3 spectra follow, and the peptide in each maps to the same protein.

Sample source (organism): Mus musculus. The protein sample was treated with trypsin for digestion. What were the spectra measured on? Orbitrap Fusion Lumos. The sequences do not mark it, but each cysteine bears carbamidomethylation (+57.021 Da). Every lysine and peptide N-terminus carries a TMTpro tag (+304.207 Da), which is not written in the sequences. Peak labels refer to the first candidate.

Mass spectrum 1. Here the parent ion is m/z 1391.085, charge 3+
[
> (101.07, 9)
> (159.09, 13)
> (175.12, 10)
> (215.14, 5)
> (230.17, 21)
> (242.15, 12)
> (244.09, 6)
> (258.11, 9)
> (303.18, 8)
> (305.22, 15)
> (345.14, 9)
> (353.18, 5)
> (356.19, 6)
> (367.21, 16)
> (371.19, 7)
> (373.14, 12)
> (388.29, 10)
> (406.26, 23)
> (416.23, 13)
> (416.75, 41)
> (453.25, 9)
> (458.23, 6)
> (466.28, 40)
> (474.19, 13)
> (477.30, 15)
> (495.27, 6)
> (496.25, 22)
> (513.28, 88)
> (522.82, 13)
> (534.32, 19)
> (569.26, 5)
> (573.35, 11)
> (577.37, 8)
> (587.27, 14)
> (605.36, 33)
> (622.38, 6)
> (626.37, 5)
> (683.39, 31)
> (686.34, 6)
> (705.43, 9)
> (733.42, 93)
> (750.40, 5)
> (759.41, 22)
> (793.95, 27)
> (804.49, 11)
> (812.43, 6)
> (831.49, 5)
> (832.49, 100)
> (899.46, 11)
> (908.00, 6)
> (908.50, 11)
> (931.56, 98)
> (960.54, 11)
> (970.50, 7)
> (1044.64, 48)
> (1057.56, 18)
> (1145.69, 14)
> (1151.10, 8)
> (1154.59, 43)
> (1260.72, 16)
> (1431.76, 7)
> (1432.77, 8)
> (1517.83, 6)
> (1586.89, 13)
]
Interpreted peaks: y1 = 175.12, y4 = 416.23, y5 = 513.28, y6 = 626.37, y7 = 683.39, y8 = 812.43, y9 = 899.46, y10 = 970.50, y12 = 1154.59, y13 = 1586.89, y13++ = 793.95, y15++ = 908.00, y18++ = 1057.56, b1 = 406.26, b2 = 477.30, b3 = 534.32, b4 = 605.36, b5 = 733.42, b6 = 832.49, b7 = 931.56, b8 = 1044.64, b9 = 1145.69, b10 = 1260.72, b12 = 1517.83, y5-H2O = 495.27, y5-NH3 = 496.25, a4 = 577.37, a5 = 705.43, a6 = 804.49, int(LT) = 215.14, int(LQ) = 242.15, int(DQ) = 244.09, int(QE) = 258.11, int(TDQ) = 345.14, int(QEL-H2O) = 353.18, int(GAQV) = 356.19, int(QEL) = 371.19, int(DQE) = 373.14, int(LTDQ) = 458.23, int(TDQE) = 474.19, int(PSDLDK) = 960.54, imm Q = 101.07, imm W = 159.09, whole tag = 305.22, y15++ isotope = 908.50
Sequence: TAGAQVVLTDQELQLWPSDLDKPSASEGLPPGSR (very high)

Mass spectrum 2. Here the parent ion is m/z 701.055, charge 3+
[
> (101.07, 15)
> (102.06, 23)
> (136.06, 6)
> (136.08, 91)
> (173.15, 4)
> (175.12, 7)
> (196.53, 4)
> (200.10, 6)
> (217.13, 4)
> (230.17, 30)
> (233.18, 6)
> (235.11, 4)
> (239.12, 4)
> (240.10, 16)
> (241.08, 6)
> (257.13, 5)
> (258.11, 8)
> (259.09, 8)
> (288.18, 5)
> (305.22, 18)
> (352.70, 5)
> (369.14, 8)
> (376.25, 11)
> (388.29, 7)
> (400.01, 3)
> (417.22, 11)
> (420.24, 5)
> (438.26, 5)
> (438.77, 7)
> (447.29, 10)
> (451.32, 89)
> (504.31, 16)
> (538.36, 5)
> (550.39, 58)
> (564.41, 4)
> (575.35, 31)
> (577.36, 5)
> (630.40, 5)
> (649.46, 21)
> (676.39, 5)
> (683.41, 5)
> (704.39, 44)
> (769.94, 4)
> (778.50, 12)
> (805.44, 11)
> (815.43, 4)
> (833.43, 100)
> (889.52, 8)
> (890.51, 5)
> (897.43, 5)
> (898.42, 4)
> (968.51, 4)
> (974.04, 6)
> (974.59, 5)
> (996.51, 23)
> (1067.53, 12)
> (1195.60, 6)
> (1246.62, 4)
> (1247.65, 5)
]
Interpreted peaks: y1 = 451.32, y2 = 550.39, y3 = 649.46, y4 = 778.50, b1 = 376.25, b2 = 447.29, b3 = 504.31, b4 = 575.35, b5 = 704.39, b6 = 833.43, b7 = 996.51, b8 = 1067.53, b9 = 1195.60, a5 = 676.39, a6 = 805.44, int(AQ) = 200.10, int(YA) = 235.11, int(QE-H2O) = 240.10, int(EE-H2O) = 241.08, int(QQ) = 257.13, int(QE) = 258.11, int(EE) = 259.09, imm Q = 101.07, imm E = 102.06, imm Y = 136.08, whole tag = 305.22
Sequence: AAGAEEYAQQEVVK (very high)

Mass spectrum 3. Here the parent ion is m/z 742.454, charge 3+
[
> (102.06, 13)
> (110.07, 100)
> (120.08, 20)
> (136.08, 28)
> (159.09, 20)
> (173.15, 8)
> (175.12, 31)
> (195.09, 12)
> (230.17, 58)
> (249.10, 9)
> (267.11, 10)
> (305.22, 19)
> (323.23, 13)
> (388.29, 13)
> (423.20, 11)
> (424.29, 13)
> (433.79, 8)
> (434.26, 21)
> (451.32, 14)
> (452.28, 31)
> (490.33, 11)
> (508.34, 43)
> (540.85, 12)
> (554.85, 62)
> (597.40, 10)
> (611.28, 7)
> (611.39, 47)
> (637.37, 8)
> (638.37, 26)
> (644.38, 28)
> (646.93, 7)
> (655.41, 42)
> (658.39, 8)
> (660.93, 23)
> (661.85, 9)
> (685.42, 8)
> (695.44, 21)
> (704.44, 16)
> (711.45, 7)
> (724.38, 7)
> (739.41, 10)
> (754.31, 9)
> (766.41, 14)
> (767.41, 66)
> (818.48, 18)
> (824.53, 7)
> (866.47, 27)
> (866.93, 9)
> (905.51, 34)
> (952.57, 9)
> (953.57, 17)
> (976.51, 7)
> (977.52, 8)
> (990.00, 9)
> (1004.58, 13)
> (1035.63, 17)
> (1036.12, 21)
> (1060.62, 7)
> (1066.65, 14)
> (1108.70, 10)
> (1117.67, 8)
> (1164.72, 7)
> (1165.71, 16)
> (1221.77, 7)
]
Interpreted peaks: y1 = 451.32, y2 = 508.34, y3 = 655.41, y4 = 818.48, y5 = 905.51, y6 = 1004.58, y7 = 1117.67, b1 = 434.26, b2++ = 433.79, b3++ = 490.33, b4 = 1108.70, b4++ = 554.85, b5 = 1221.77, b5++ = 611.39, b6++ = 660.93, b7++ = 704.44, b7-H2O++ = 695.44, imm E = 102.06, imm F = 120.08, imm Y = 136.08, whole tag = 305.22
Sequence: EKLELVSYFGK (very high)

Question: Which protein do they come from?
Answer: 2',3'-cyclic-nucleotide 3'-phosphodiesterase (Cnp, P16330).

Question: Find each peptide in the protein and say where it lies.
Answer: EKLELVSYFGK (233-243), AAGAEEYAQQEVVK (261-274), TAGAQVVLTDQELQLWPSDLDKPSASEGLPPGSR (294-327).

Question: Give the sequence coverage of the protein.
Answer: 59 of 420 residues, which is 14%.